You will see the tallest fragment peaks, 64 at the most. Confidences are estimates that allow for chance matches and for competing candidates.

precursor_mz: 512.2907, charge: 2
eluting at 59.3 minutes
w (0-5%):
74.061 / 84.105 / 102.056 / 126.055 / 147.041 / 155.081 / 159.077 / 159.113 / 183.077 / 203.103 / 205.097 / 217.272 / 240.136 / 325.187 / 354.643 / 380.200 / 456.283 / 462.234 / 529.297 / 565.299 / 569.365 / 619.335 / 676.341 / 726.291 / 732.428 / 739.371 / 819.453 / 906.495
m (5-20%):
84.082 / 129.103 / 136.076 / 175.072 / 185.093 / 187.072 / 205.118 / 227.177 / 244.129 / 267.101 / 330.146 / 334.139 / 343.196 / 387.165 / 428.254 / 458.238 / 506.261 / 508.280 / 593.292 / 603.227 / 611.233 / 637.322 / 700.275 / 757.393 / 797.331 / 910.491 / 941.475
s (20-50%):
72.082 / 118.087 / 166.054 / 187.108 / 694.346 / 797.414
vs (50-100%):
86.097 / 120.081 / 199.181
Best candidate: LLDKVYSSV
Conf.: confident, 99%
Runners-up: none
PTMs: none | Calculated monoisotopic mass: 1022.5648 Da | Error: +2.0 ppm | Cleavages seen: 6 of 8 | Protein: Vacuolar fusion protein CCZ1 homolog (CCZ1, P86791) | Position in protein: 129-137 | Organism: Homo sapiens | Observed mass: 1022.567 Da
Assigned peaks: {"118.087": "y1", "205.118": "y2", "797.414": "y7", "910.491": "y8", "227.177": "b2", "569.365": "b5", "732.428": "b6", "819.453": "b7", "906.495": "b8", "187.108": "y2-H2O", "199.181": "a2", "175.072": "internal-SS", "244.129": "internal-DK", "343.196": "internal-DKV", "456.283": "internal-LDKV", "506.261": "internal-DKVY", "72.082": "V immonium", "84.082": "K-NH3 immonium", "86.097": "L/I immonium", "136.076": "Y immonium"}

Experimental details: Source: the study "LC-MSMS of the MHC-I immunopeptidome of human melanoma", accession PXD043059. Sample origin: Homo sapiens. Recorded for this sample: extract: MHC class I immunoprecipitated peptides. Prep note: protease digestion skipped. Instrument of acquisition: orbitrap.